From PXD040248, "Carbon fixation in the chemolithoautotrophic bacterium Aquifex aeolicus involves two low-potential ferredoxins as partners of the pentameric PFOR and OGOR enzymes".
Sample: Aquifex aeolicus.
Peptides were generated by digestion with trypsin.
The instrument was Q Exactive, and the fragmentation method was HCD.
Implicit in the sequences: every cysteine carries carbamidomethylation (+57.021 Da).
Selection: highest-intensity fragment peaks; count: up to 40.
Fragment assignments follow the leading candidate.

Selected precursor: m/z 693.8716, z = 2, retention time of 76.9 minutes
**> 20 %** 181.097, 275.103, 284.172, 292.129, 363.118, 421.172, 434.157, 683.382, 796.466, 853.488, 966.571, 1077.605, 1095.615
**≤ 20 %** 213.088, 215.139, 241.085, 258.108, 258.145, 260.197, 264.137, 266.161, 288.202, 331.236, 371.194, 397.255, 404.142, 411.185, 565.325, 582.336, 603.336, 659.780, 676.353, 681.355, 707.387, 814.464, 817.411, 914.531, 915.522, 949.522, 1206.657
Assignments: y8 = 853.488 | y10 = 1095.615 | b2 = 292.129 | b3 = 421.172 | y9 = 966.571 | b2-17 = 275.103 | y6 = 683.382 | y2 = 284.172 | y7 = 796.466 | y10-18 = 1077.605 | y11-18^2 = 603.336 | y5 = 582.336 | y2-18 = 266.161 | b3-17 = 404.142 | y11-17 = 1206.657 | int(QE) = 258.108 | y3 = 397.255 | int(QEL) = 371.194 | a2 = 264.137 | int(LT) = 215.139
Best candidate: YQELGLTNALHK [99%]
Elemental formula: C62H99N17O19 | Precursor error: -1.2 ppm | Intensity explained: 73% | Bonds covered: 8 of 11 | Protein: sulfiredoxin (aq_324, O66661) | Residues: 202-213 | Species: Aquifex aeolicus | Precursor neutral mass: 1385.729 Da